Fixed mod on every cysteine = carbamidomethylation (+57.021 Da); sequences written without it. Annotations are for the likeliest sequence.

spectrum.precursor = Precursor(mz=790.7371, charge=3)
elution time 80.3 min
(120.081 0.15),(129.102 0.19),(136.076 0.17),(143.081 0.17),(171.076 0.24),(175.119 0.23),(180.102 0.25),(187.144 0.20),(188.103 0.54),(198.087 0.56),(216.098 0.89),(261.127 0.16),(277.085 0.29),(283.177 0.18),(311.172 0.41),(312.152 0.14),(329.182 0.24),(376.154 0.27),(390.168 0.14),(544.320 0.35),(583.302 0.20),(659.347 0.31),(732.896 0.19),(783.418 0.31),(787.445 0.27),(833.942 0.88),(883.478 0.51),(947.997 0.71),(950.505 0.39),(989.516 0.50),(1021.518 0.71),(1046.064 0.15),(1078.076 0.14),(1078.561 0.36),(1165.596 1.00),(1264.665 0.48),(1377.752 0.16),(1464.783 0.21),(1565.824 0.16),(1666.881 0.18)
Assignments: 175.12 = y1 +R | 544.32 = y4 +QLQ | 659.35 = y5 +D | 787.45 = y6 +K | 950.51 = y7 +Y | 1078.56 = y8 +Q | 1165.60 = y9 +S | 583.30 = y9 2+ | 1264.67 = y10 +V | 1377.75 = y11 +L | 1464.78 = y12 +S | 732.90 = y12 2+ | 1565.82 = y13 +T | 783.42 = y13 2+ | 1666.88 = y14 +T | 833.94 = y14 2+ | 883.48 = y15 2+ +V | 948.00 = y16 2+ +E | 1021.52 = y17 2+ +M[Oxidation] | 216.10 = b2 +NT | 329.18 = b3 +I | 989.52 = y17-CH4SO 2+ | 198.09 = b2-H2O | 311.17 = b3-H2O | 312.15 = b3-NH3 | 188.10 = a2 | 261.13 = internal IM[Oxidation] | 277.09 = internal M[Oxidation]E | 376.15 = internal M[Oxidation]EV | 390.17 = internal IM[Oxidation]E | 136.08 = imm(Y)
Best hit: NTIM[Oxidation]EVTTSLVSQYKDQLQR 0.99
Calculated monoisotopic mass: 2369.1897 Da; Bonds covered: 16 of 19; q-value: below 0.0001; Protein: Complement C3 (LOC127354389, A0A8C4HN87); Species: Dicentrarchus labrax; Precursor neutral mass: 2369.189 Da; Order taken from the database: N1-T2, Q17-Q19

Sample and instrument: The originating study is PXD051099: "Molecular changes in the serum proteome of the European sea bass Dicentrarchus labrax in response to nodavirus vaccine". Origin (species): Dicentrarchus labrax. Sample details: material: blood serum. Protease used: trypsin. The instrument in this experiment was Orbitrap Exploris 480.